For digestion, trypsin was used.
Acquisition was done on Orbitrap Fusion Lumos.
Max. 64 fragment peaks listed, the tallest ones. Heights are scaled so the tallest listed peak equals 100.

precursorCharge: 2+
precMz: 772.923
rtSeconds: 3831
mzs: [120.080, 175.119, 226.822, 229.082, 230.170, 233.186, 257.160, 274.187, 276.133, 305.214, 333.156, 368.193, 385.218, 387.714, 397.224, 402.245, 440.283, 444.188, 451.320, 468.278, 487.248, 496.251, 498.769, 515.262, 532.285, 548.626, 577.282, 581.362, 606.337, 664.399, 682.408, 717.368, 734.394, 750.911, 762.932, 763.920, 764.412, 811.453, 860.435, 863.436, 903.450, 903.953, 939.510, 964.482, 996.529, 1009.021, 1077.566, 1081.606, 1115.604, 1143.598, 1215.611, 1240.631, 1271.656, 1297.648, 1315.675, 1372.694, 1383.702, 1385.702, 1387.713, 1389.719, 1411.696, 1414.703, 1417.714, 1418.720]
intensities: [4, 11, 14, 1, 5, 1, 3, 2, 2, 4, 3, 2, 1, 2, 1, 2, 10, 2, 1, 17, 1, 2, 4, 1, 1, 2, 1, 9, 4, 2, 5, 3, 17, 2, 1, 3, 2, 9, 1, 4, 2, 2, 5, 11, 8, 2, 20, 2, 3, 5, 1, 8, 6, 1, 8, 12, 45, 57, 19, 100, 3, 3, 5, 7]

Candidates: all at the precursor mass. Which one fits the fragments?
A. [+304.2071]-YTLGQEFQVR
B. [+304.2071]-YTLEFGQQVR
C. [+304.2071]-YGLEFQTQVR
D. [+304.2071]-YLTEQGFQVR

[+304.2071]-YLTEQGFQVR, candidate D. Count the b and y ions that match: 10 for A, 11 for B, 7 for C and 16 for D.

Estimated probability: 99%
Fragment matches: y1 at 175.12; y2 at 274.19; y3 at 402.25; y5 at 606.34; y6 at 734.39; y7 at 863.44; y8 at 964.48; y9 at 1077.57; b1 at 468.28; b2 at 581.36; b3 at 682.41; b4 at 811.45; b5 at 939.51; b6 at 996.53; b7 at 1143.60; b8 at 1271.66; y2-NH3 at 257.16; y3-NH3 at 385.22; y4-NH3 at 532.29; y6-NH3 at 717.37; b3-H2O at 664.40; a1 at 440.28; a7 at 1115.60; precursor-H2O++ at 763.92; precursor-NH3++ at 764.41; int. QGF at 333.16; immonium F at 120.08; whole tag at 305.21